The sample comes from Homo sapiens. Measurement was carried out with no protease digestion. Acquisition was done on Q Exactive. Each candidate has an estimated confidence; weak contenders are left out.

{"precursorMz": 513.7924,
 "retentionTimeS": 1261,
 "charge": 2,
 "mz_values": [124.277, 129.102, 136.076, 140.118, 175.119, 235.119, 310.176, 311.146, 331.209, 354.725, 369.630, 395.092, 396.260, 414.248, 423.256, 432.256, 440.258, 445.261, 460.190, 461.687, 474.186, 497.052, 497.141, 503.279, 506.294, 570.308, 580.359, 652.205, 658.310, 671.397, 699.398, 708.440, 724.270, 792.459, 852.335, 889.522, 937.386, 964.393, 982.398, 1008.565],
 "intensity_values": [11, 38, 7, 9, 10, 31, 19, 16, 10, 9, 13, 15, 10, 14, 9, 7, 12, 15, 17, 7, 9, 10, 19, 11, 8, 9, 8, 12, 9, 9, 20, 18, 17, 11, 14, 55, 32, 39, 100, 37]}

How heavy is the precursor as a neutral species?
1025.570 Da, the result of (m/z minus 1.00728) times 2.

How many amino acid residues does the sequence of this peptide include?
Peptide length = 9 residues.

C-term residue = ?
Tyrosine, i.e. Y.

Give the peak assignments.
* 310.176 = y2 +KY
* 506.294 = y4 +PV
* 792.459 = y7 +SKA
* 889.522 = y8 +P
* 445.261 = y8^2
* 235.119 = b2 +HP
* 423.256 = b8^2
* 503.279 = b5-H2O
* 699.398 = b7-H2O
* 414.248 = b8-H2O^2
* 396.260 = int. KAPV
* 136.076 = Imm-Y

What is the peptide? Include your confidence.
HPSKAPVKY
Reliability: 99%

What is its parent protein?
E3 ubiquitin-protein ligase pellino homolog 1 (PELI1, Q96FA3), residues 9 to 17.